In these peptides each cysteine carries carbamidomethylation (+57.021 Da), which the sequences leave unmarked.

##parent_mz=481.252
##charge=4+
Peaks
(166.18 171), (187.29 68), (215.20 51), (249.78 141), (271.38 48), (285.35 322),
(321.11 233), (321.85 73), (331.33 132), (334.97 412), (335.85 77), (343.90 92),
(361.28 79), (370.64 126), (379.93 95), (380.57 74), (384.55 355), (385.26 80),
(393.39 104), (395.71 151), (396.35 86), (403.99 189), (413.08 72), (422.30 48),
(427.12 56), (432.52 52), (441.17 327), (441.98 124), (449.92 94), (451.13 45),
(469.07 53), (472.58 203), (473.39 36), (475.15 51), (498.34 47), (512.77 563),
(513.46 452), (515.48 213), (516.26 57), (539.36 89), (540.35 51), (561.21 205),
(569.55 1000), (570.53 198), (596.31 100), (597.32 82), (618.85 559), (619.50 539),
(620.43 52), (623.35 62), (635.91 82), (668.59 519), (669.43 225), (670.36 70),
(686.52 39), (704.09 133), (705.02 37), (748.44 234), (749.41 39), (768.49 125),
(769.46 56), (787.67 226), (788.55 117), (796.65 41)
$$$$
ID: QLHHAVVLAYGAESDRR, probability 99%
Formula: C83H132N28O25
Calculated mass: 1920.9918 Da
Intensity explained: 37%
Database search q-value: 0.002
From protein: NADPH:adrenodoxin oxidoreductase, mitochondrial (CHLRE_13g562550v5, A0A2K3CZ17)
Protein's organism: Chlamydomonas reinhardtii
Neutral mass: 1920.979 Da
Residues the ladder does not order: Q1-H4, A9-Y10, G11-D15
Assignments: 166.18 y2++; 331.33 y2; 343.90 b6++; 361.28 b3-H2O; 393.39 b7++; 395.71 y7++; 449.92 b8++; 498.34 b4-H2O; 512.77 y9++; 569.55 y10++; 618.85 y11++; 668.59 y12++; 704.09 y13++; 768.49 b7-NH3; 769.46 b7-NH3 M+1; 796.65 b15++

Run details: The biological material was derived from Chlamydomonas reinhardtii. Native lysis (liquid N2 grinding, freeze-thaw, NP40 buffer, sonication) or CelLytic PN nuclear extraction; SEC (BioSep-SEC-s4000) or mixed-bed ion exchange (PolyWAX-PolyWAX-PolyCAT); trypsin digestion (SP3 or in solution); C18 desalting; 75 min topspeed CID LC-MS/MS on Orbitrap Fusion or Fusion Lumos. Sample details: run type: fraction series; strain: UTEX 2337 (cell wall-less); material: whole cells; extract: nuclear extract (CelLytic PN kit); method: size exclusion fractionation (BioSep-SEC-s4000), Orbitrap Fusion; fraction: 34. Digestion: trypsin. Low-resolution MS/MS; allow 0.5 m/z on fragment masses.